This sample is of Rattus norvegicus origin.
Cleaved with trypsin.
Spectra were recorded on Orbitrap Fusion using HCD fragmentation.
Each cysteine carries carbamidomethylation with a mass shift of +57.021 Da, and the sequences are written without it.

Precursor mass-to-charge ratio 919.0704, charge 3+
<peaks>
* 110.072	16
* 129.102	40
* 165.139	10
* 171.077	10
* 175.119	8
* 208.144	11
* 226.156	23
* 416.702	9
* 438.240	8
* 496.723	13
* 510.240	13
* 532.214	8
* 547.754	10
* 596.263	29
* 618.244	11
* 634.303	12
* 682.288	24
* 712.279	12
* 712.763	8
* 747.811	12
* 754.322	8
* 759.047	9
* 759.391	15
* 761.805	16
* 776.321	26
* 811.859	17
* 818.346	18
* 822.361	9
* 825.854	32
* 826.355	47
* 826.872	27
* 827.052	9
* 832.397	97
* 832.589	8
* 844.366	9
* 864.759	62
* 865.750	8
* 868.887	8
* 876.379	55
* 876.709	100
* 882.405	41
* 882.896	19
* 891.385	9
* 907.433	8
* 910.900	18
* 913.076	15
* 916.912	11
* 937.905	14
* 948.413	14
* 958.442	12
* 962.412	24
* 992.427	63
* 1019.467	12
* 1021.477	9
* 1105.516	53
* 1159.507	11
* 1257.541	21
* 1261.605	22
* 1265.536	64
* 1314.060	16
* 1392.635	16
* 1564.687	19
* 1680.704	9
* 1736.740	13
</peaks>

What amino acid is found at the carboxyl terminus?
Arginine, i.e. R.

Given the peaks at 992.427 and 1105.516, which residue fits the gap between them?
The gap comes to 113.089. The residue that fits is leucine or isoleucine (L/I), residue mass 113.084.

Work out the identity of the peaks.
y1 at 175.119 | y5 at 634.303 | y7 at 832.397 | y7^2 at 416.702 | y8 at 992.427 | y8^2 at 496.723 | y9 at 1105.516 | y11 at 1261.605 | y12 at 1392.635 | y14 at 1564.687 | y16 at 1736.740 | y16^2 at 868.887 | y22^2 at 1159.507 | y24^2 at 1265.536 | y25^2 at 1314.060 | y25^3 at 876.379 | b2 at 226.156 | b4 at 438.240 | b9 at 882.405 | b10 at 1019.467 | b10^2 at 510.240 | b12^2 at 596.263 | b14^2 at 682.288 | b15^2 at 747.811 | b16^2 at 776.321 | b17^2 at 825.854 | b19^2 at 962.412 | b2-18 at 208.144 | prec-18^3 at 913.076 | H immonium at 110.072 | b17^2+i at 826.355 | y25^3+i at 876.709

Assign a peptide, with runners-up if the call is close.
  KPPDAGGCVHGDGDMGVLCPTGCELR, 0.99